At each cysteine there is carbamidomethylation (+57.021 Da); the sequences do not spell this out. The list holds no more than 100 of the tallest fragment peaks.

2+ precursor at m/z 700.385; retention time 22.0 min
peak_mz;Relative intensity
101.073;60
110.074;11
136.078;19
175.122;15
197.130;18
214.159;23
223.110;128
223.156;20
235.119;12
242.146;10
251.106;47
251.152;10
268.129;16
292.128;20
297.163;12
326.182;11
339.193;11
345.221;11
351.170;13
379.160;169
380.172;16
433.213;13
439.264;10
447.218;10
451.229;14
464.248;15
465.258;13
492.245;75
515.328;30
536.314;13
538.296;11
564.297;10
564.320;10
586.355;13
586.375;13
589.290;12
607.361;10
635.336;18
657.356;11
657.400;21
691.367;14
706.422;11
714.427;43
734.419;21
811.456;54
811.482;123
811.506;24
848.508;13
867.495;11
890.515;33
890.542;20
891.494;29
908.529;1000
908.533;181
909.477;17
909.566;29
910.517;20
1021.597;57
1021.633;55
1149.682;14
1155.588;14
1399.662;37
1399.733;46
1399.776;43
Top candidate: SYQLPPGAAGLAVR
Estimated confidence: 99%
Other candidates: none in contention
Formula: C63H102N18O18; Calculated monoisotopic mass: 1398.7619 Da; Matched intensity: 37%; Cleavages seen: 10 of 13; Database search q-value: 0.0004
Explained peaks:
mz,ion
136.08,Imm-Y
175.12,y(1)+
223.11,a(2)+
251.11,b(2)+
345.22,y(3)+
351.17,a(3)+
379.16,b(3)+
451.23,PPGAAG internal
464.25,a(4)+
492.25,b(4)+
515.33,y(5)+
586.38,y(6)+
589.29,b(5)+
657.40,y(7)+
714.43,y(8)+
811.48,y(9)+
891.49,y(10)-NH3+
908.53,y(10)+
1021.63,y(11)+
1149.68,y(12)+
1399.78,precursor+

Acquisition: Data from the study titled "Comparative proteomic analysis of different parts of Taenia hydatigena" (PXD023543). Sample origin: Taenia hydatigena. Proteolytic enzyme: trypsin. MS/MS acquired on TripleTOF 5600.